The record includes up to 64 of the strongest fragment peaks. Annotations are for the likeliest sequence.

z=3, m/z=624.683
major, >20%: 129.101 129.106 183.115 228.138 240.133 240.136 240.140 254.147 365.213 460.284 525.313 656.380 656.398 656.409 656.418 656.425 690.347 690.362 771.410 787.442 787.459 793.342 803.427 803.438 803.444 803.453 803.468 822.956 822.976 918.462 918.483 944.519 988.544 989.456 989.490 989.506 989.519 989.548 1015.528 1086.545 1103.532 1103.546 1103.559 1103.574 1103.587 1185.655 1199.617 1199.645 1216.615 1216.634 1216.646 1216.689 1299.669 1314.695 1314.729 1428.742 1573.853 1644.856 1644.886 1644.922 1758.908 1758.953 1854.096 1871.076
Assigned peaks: b2 228.138 | y4 460.284 | y6 656.398 | y7 771.410 | y14²⁺ 787.442 | y15²⁺ 822.956 | b9 988.544 | b11-NH3 1199.617 | b11 1216.634 | y14 1573.853 | y15 1644.886 | y16 1758.953
Best candidate: LNADLFRGTLDPVEKAL 90%
Modified residues: none
Formula: C84H138N22O26
Bond coverage: 7 of 16
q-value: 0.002
Taxon: Homo sapiens
Residues whose order the peaks leave open: D4-T9, P12-V13, E14-L17

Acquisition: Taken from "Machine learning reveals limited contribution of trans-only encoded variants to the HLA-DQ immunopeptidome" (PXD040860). Taxonomy: Homo sapiens. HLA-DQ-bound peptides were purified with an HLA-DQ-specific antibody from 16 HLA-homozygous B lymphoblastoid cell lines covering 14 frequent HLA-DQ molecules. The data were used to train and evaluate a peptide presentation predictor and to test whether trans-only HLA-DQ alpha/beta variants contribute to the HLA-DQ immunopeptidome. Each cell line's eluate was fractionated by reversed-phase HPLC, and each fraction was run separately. Conditions of this sample: run type: fraction series; strain: IHW09063; material: HLA-homozygous B lymphoblastoid cells; medium: RPMI with 15% fetal bovine serum and sodium pyruvate; extract: HLA-DQ-bound peptides (SPVL3 antibody affinity eluate); fraction: RP-HPLC fraction 24. Which protease was used? None; the peptides were measured undigested. The instrument in this experiment was TripleTOF 5600.